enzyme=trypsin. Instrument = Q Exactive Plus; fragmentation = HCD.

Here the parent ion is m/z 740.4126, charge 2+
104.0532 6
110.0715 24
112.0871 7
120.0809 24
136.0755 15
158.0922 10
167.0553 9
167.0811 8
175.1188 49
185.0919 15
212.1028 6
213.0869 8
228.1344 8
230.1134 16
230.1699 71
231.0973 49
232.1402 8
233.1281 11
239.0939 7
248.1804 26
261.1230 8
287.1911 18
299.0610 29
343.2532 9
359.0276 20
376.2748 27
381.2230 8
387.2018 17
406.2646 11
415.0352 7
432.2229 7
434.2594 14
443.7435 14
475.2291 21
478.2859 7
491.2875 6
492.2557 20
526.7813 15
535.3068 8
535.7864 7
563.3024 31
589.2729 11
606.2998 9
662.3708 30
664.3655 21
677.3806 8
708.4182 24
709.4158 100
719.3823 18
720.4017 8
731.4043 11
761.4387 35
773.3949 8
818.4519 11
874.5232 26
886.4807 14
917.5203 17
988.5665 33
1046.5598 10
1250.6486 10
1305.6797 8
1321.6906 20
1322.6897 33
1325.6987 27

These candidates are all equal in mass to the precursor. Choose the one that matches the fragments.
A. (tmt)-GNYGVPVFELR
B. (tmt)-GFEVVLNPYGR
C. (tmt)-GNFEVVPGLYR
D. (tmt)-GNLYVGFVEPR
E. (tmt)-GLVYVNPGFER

B: (tmt)-GFEVVLNPYGR. b and y ions matched: 4 for A, 15 for B, 3 for C, 4 for D and 3 for E.

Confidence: secure
Fragment matches:
112.0871  imm. R-NH3
120.0809  imm. F
136.0755  imm. Y
158.0922  y1-NH3
175.1188  y1
230.1699  intact tag
232.1402  y2
287.1911  b1
406.2646  a2
434.2594  b2
475.2291  y4-NH3
492.2557  y4
535.3068  a3
563.3024  b3
589.2729  y5-NH3
606.2998  y5
662.3708  b4
719.3823  y6
731.4043  precursor-H2O++
761.4387  b5
818.4519  y7
874.5232  b6
917.5203  y8
988.5665  b7
1046.5598  y9